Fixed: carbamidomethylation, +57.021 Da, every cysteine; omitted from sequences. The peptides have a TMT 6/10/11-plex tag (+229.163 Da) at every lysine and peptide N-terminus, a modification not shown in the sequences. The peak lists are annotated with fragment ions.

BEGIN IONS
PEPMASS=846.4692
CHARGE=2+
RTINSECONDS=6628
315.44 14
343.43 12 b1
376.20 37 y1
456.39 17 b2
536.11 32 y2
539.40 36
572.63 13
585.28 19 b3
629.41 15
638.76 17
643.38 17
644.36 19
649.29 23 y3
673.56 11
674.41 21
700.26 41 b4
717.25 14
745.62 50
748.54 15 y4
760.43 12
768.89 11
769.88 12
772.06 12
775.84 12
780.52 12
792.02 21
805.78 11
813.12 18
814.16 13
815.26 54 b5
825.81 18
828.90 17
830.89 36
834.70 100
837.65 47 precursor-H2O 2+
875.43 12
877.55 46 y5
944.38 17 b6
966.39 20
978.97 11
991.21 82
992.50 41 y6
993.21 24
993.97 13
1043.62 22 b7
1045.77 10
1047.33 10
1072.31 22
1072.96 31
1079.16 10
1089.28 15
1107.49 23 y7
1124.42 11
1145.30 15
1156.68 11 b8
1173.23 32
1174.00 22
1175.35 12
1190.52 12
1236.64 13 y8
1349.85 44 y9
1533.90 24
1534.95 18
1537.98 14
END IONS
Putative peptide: ILEDDEVLCK - firm
PTMs: only the fixed ones
Theoretical neutral mass: 1690.9217 Da
Mass error: +1.3 ppm
Bond coverage: 9 of 9
Protein match: POPDC1-3 domain-containing protein (PAPYR_2957, A0ABQ8UNG9)
Location: 117-126
Order taken from the database: none

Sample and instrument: organism=Paratrimastix pyriformis. The sample: material: cells; tmt channels: differential centrifugation subcellular fractions (LOPIT). Proteolytic enzyme: trypsin. Fragmentation was carried out by CID, with Orbitrap Fusion as the instrument. The fragment scans are low resolution (about ±0.5 m/z).